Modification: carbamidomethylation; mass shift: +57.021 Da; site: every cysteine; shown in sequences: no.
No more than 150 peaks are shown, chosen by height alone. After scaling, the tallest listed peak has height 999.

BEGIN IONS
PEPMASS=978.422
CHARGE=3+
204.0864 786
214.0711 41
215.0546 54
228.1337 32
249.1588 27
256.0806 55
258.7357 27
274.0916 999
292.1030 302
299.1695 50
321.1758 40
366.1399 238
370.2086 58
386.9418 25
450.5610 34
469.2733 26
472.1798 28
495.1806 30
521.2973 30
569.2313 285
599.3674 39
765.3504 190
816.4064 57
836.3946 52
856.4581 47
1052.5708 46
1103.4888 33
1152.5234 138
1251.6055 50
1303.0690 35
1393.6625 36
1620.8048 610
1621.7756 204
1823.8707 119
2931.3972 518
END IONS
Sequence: VQAAVGTSAAPVPSDNH + O-linked sugar of composition HexNAc2Hex2NeuAc2 (+1312.455 Da) (site open) - strong
Neutral mass: 2932.244 Da
Interpreted peaks: HexNAc oxonium (204.0864), b2 (228.1337), NeuAc-H2O oxonium (274.0916), NeuAc oxonium (292.1030), b3 (299.1695), HexHexNAc oxonium (366.1399), b4 (370.2086), b5 (469.2733), y4 (472.1798), y5 (569.2313), y7 (765.3504), y8 (836.3946), b10 (856.4581), b12 (1052.5708), y12 (1152.5234), y13 (1251.6055), y15 (1393.6625), Y0 (1620.8048), Y1 (1823.8707)

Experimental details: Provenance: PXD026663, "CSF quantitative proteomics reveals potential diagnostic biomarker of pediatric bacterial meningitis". The sample comes from Homo sapiens. Sample details: material: cerebrospinal fluid. Peptides were produced with trypsin as the protease. The instrument in this experiment was Q Exactive. Where isotope peaks gave a fragment's charge, it was converted to its singly charged m/z.